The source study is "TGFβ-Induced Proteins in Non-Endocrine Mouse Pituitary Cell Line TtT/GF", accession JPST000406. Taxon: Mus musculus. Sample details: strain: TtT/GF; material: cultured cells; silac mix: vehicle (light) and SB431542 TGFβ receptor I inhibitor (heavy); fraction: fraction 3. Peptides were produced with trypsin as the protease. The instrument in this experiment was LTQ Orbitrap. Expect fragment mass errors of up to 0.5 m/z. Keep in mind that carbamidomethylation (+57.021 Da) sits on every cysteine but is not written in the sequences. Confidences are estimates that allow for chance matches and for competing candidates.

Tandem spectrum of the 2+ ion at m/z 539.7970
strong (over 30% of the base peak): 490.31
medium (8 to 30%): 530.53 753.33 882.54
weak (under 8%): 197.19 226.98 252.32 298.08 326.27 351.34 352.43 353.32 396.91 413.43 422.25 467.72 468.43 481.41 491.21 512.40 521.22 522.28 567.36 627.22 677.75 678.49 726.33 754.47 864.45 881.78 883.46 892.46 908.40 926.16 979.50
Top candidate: VPEWVDTVK[Label:13C(6)]
P(correct): 0.99
Could also be: nothing close
Modifications: a heavy SILAC label on K9; Elemental formula: C44[13C]6H77N11O15; Precursor error: -0.7 ppm; Intensity explained: 83%; Bond coverage: 6 of 8; Protein's organism: Mus musculus; Measured neutral mass: 1077.579 Da
Fragment assignments: 490.31 (y8(2+)); 882.54 (y7); 530.53 (precursor-18(2+)); 753.33 (y6); 567.36 (y5); 726.33 (b6); 979.50 (y8); 468.43 (y4); 353.32 (y3); 481.41 (y8-18(2+)); 197.19 (b2); 883.46 (y7 isotope); 754.47 (y6 isotope)